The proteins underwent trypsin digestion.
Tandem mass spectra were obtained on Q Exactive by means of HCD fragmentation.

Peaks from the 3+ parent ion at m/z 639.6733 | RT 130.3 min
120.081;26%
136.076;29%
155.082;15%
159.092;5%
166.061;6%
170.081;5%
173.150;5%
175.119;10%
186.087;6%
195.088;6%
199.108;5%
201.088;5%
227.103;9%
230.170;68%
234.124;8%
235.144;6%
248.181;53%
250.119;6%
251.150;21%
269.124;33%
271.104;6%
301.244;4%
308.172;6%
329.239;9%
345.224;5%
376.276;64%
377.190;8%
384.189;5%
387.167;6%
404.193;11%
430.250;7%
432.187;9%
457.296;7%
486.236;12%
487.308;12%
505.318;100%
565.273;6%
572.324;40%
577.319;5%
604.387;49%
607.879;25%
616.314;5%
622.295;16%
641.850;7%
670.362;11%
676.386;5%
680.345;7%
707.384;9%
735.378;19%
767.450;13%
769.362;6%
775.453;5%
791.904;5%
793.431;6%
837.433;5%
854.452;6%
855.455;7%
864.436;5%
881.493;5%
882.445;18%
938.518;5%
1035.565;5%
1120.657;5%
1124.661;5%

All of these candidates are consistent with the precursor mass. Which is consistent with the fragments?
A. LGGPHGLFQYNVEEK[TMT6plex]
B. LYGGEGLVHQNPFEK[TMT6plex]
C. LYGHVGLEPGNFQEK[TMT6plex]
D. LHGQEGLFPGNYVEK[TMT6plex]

D. In terms of matched b and y ions, the counts are 2 for A, 2 for B, 2 for C and 13 for D.

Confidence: 99%
Annotated peaks:
y(1): 376.276
y(2): 505.318
y(3): 604.387
y(4): 767.450
y(5): 881.493
y(6): 938.518
y(7): 1035.565
b(2): 251.150
b(3): 308.172
b(5): 565.273
b(6): 622.295
b(7): 735.378
b(8): 882.445
y(2)-H2O: 487.308
b(8)-H2O: 864.436
a(7): 707.384
a(8): 854.452
PG internal: 155.082
GQ internal: 186.087
HG internal: 195.088
PGN internal: 269.124
PGNY internal: 432.187
immonium F: 120.081
immonium Y: 136.076
intact tag: 230.170
a(8) 13C: 855.455